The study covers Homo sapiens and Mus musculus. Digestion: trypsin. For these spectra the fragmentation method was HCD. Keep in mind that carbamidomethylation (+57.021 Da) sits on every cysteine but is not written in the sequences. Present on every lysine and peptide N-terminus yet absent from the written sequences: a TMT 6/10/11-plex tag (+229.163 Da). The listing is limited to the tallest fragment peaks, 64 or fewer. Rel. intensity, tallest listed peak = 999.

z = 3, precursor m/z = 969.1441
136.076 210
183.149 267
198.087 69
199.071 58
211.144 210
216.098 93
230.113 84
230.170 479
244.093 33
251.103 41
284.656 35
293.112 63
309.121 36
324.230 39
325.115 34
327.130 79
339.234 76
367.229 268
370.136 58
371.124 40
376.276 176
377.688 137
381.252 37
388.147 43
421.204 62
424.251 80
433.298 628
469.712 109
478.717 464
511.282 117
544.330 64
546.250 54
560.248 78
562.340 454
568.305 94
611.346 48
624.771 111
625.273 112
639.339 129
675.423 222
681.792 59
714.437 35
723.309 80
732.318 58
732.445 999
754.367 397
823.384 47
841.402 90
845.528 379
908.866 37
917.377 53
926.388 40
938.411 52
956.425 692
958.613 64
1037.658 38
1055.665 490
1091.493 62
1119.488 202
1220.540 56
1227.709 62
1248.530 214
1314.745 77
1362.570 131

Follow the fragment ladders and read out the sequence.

The 3+ precursor ion, m/z 969.1441, has neutral mass 2904.410 Da.

y-ion series, C-terminus onward, starting at 19.018 (water plus a proton):
y1 376.276: +357.258 = K(+229.16)
y2 433.298: +57.022 = G
y3 562.340: +129.042 = E
y4 675.423: +113.083 = L/I
y5 732.445: +57.022 = G
y6 845.528: +113.083 = L/I
y7 958.613: +113.085 = L/I
y8 1055.665: +97.052 = P
y10 1227.709: +172.044 = a gap consistent with D + G
y11 1314.745: +87.036 = S
The whole peptide (MH+) lies 1590.67 above the last y ion, matching a gap, not read here

From the N-terminus, the b series, with one proton (1.007) as its origin:
b1 367.229: +366.222 = H with the terminal +229.16
b2 424.251: +57.022 = G
b3 511.282: +87.031 = S
b4 568.305: +57.023 = G
b5 639.339: +71.034 = A
b6 754.367: +115.028 = D
b7 841.402: +87.035 = S
b8 956.425: +115.023 = D
b9 1119.488: +163.063 = Y
b10 1248.530: +129.042 = E
b11 1362.570: +114.040 = N

Between the cleavages of b 1362.570 and y 1314.745, by the precursor mass: 229.11 = a gap consistent with Q + T

These singly charged ions give only part of the sequence: HGSGADSDYEN[gap 229.11]S[gap 172.044]PLLGLEGK. Mass does not tell L from I, so L stands for either.

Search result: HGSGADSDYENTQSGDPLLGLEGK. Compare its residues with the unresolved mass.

229.11 Da is TQ, whose residues add up to 229.106.
172.044 Da is GD, whose residues add up to 172.048.
Total: 2904.414 Da calculated, 2904.410 Da from the precursor.

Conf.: confident
Matched peaks: 376.28 y1 +K, 433.30 y2 +G, 562.34 y3 +E, 675.42 y4 +L, 732.45 y5 +G, 845.53 y6 +L, 958.61 y7 +L, 1055.67 y8 +P, 1227.71 y10 +GD, 1314.75 y11 +S, 367.23 b1 +H, 424.25 b2 +G, 511.28 b3 +S, 568.31 b4 +G, 284.66 b4²⁺, 639.34 b5 +A, 754.37 b6 +D, 377.69 b6²⁺, 841.40 b7 +S, 421.20 b7²⁺, 956.43 b8 +D, 478.72 b8²⁺, 1119.49 b9 +Y, 560.25 b9²⁺, 1248.53 b10 +E, 624.77 b10²⁺, 1362.57 b11 +N, 681.79 b11²⁺, 732.32 b12²⁺ +T, 544.33 y3-H2O, 714.44 y5-H2O, 1037.66 y8-H2O, 823.38 b7-H2O, 938.41 b8-H2O, 469.71 b8-H2O²⁺, 723.31 b12-H2O²⁺, 917.38 b16-NH3²⁺, 339.23 a1, 611.35 a5, 1091.49 a9, 1220.54 a10, 183.15 int. PL-CO, 198.09 int. NT-H2O, 211.14 int. PL, 216.10 int. NT, 230.11 int. TQ, 244.09 int. EN, 293.11 int. YE, 324.23 int. PLL, 381.25 int. PLLG, 388.15 int. QSGD, 136.08 imm Y, 230.17 whole tag, 625.27 b10²⁺ 13C